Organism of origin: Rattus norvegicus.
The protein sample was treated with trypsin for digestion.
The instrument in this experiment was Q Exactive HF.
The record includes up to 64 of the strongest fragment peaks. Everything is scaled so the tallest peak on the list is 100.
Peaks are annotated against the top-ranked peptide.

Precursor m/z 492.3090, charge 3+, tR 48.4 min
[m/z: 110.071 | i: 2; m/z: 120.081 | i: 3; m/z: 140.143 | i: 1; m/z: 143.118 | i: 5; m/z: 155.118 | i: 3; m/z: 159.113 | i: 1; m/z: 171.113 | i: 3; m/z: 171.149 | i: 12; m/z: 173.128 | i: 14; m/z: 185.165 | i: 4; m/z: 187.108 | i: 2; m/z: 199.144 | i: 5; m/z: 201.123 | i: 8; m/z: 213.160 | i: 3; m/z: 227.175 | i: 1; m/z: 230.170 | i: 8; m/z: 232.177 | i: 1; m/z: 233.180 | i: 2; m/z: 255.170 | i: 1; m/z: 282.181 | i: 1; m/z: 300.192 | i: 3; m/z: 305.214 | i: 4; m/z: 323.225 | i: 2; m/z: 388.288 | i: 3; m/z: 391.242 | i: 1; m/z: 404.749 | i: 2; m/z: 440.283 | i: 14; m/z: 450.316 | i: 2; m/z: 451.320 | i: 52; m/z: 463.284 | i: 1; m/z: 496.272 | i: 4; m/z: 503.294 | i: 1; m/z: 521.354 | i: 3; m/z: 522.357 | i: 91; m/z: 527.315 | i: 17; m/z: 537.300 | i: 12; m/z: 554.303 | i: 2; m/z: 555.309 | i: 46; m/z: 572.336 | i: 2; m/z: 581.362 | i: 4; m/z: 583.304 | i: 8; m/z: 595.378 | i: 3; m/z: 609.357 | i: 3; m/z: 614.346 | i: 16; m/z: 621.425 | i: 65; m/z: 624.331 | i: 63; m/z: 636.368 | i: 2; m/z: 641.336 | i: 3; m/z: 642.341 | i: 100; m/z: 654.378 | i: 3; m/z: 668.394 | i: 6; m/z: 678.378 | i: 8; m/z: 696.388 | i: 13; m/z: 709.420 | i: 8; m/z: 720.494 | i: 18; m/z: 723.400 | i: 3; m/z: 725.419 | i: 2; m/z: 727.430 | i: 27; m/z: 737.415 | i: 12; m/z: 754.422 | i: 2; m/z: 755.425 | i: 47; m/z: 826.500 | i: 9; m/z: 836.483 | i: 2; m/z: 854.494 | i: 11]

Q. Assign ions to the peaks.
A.
143.118 internal VA-CO
171.113 internal VA
171.149 internal VV-CO
173.128 internal SL-CO
185.165 internal LV-CO
199.144 internal VV
201.123 internal SL
213.160 internal LV
282.181 internal SLV-H2O
300.192 internal SLV
305.214 whole tag
451.320 y1+
522.357 y2+
527.315 a2+
537.300 b2-H2O+
555.309 b2+
614.346 a3+
621.425 y3+
624.331 b3-H2O+
642.341 b3+
720.494 y4+
727.430 a4+
737.415 b4-H2O+
755.425 b4+
826.500 a5+
836.483 b5-H2O+
854.494 b5+

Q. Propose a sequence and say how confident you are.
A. [TMTpro]-SYSLVVAK[TMTpro]
Confidence: confident